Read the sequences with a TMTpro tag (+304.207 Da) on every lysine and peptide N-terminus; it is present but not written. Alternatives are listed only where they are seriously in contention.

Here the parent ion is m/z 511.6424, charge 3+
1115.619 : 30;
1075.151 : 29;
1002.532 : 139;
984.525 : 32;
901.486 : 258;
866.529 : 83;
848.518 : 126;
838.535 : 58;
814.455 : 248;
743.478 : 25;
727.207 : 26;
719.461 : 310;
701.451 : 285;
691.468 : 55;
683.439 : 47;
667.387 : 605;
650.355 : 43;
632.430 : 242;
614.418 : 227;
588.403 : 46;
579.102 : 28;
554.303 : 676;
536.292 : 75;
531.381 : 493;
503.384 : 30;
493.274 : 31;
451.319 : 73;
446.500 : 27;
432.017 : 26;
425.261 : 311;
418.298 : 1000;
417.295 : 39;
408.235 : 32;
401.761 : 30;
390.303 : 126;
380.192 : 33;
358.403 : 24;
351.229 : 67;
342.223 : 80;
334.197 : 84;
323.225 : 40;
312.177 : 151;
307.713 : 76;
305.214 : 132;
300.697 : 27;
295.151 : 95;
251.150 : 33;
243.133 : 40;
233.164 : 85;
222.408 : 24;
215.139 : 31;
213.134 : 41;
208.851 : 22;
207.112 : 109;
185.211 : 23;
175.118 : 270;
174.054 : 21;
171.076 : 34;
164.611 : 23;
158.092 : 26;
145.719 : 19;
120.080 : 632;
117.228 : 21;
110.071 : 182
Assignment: LITSFLELHR (prob. 0.99)
Mods: only the fixed ones; Formula: C65[13C]7H118N16[15N]2O18; Share of listed intensity explained: 87%; Bonds covered: 9 of 9; Measured neutral mass: 1531.905 Da; Order not shown by the fragments: none
Annotation:
1115.619 : 30 y9;
1075.151 : 29 none;
1002.532 : 139 y8;
984.525 : 32 y8-H2O;
901.486 : 258 y7;
866.529 : 83 b5;
848.518 : 126 b5-H2O;
838.535 : 58 a5;
814.455 : 248 y6;
743.478 : 25 none;
727.207 : 26 none;
719.461 : 310 b4;
701.451 : 285 b4-H2O;
691.468 : 55 a4;
683.439 : 47 none;
667.387 : 605 y5;
650.355 : 43 y5-NH3;
632.430 : 242 b3;
614.418 : 227 b3-H2O;
588.403 : 46 none;
579.102 : 28 none;
554.303 : 676 y4;
536.292 : 75 y4-H2O;
531.381 : 493 b2;
503.384 : 30 a2;
493.274 : 31 int. LELH;
451.319 : 73 none;
446.500 : 27 none;
432.017 : 26 none;
425.261 : 311 y3;
418.298 : 1000 b1;
417.295 : 39 none;
408.235 : 32 y3-NH3;
401.761 : 30 none;
390.303 : 126 a1;
380.192 : 33 int. ELH;
358.403 : 24 none;
351.229 : 67 none;
342.223 : 80 none;
334.197 : 84 y5 2+;
323.225 : 40 none;
312.177 : 151 y2;
307.713 : 76 none;
305.214 : 132 intact tag;
300.697 : 27 none;
295.151 : 95 y2-NH3;
251.150 : 33 int. LH;
243.133 : 40 int. LE;
233.164 : 85 none;
222.408 : 24 none;
215.139 : 31 int. IT;
213.134 : 41 y3 2+;
208.851 : 22 none;
207.112 : 109 none;
185.211 : 23 none;
175.118 : 270 y1;
174.054 : 21 none;
171.076 : 34 none;
164.611 : 23 none;
158.092 : 26 y1-NH3;
145.719 : 19 none;
120.080 : 632 Imm-F;
117.228 : 21 none;
110.071 : 182 Imm-H

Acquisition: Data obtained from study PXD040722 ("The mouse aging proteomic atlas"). Sample: Mus musculus. The sample: strain: C57BL/6J; genotype: wild type; mixed in run: ages 6, 15, 24 and 30 months. Digestion protease: trypsin. Data were collected on Orbitrap Fusion Lumos.